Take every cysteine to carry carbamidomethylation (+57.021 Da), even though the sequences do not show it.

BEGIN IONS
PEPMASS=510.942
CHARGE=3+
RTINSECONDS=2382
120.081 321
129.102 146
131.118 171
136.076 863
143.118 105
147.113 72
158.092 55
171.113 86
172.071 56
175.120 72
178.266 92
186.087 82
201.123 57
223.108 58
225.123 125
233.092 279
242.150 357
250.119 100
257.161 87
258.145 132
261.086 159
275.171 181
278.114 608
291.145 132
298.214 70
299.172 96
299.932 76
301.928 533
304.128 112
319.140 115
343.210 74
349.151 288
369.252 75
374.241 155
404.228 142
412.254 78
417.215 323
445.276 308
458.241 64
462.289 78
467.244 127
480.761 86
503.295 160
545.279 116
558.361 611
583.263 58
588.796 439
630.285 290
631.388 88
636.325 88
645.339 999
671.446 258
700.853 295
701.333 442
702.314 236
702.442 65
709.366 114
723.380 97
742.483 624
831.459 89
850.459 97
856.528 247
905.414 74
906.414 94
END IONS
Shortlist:
1. LQLSEEEAKVATGR, 99%
PTMs: none | Elemental formula: C64H111N19O24 | Share of listed intensity explained: 26% | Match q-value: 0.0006 | Organism: Mus musculus | Precursor neutral mass: 1529.804 Da | Residues the ladder does not order: E7-A8, A11-G13
Explained peaks:
m/z 645.339: y(12)^2+
m/z 588.796: y(11)^2+
m/z 242.150: b(2)
m/z 700.853: y(13)-NH3^2+
m/z 503.295: y(5)
m/z 404.228: y(4)
m/z 225.123: b(2)-NH3
m/z 545.279: y(10)^2+
m/z 709.366: y(13)^2+
m/z 831.459: y(8)
m/z 631.388: y(6)
m/z 636.325: y(12)-H2O^2+
m/z 480.761: y(9)^2+
m/z 343.210: y(7)-NH3^2+
m/z 175.120: y(1)
m/z 158.092: y(1)-NH3
Probable second peptide in the scan: YNALLAVQK [z=2] - y(1) 147.113, y(2) 275.171, b(2) 278.114, b(3) 349.151, y(3) 374.241, y(4) 445.276, y(5) 558.361, y(6) 671.446, y(7) 742.483, y(8) 856.528

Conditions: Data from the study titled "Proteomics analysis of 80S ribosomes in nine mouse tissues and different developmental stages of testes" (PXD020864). The sample was obtained from Mus musculus. The study profiles the protein composition of 80S monosomes purified from nine adult mouse tissues to look for tissue-specific ribosome heterogeneity. It also profiles testes at 1, 2, 3 and 4 weeks after birth to follow ribosome composition during testis development. Recorded for this sample: material: brain; time: adult; extract: 80S ribosome (monosome) proteins. The proteins underwent trypsin digestion. Spectra from Orbitrap Fusion Lumos, fragmentation method HCD.